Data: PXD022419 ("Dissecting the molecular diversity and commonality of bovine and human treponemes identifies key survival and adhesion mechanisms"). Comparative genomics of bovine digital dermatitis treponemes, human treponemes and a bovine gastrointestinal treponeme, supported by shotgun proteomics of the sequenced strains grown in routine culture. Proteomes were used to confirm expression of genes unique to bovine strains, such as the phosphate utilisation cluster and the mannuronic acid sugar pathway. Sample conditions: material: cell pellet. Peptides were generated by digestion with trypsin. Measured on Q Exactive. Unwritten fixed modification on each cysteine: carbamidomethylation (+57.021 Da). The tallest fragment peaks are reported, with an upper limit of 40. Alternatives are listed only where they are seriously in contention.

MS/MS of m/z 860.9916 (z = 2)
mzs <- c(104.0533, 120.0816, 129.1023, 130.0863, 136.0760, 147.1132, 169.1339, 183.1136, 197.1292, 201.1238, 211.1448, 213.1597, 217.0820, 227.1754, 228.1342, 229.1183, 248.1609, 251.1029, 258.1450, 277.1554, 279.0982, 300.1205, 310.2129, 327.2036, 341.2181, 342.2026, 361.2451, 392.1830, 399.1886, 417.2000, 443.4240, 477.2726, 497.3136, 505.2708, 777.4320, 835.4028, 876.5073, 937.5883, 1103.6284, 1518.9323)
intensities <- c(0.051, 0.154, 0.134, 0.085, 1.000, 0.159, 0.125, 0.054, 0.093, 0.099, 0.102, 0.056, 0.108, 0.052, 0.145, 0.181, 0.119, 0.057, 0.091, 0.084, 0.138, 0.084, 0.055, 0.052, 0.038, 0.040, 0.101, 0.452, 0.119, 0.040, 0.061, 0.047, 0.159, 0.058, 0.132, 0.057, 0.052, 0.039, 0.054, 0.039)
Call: IDYLLNLVSETVITK
Match probability: 99%
Mods: none; Mass error: +1.6 ppm; Explained intensity: 72%; Cleavages seen: 9 of 14; Precursor neutral mass: 1719.969 Da; Order taken from the database: I1-D2, N6-L7, S9-V12
Peak annotations:
129.1023	y(1)-H2O
130.0863	y(1)-NH3
136.0760	imm. Y
147.1132	y(1)
201.1238	a(2)
213.1597	int LV
217.0820	int SE
227.1754	int LL
228.1342	int LN
229.1183	b(2)
248.1609	y(2)
251.1029	int DY-CO
277.1554	int YL
279.0982	int DY
327.2036	int NLV
341.2181	int LLN
361.2451	y(3)
392.1830	b(3)
417.2000	int VSET
477.2726	a(4)
505.2708	b(4)
777.4320	y(7)
876.5073	y(8)
1103.6284	y(10)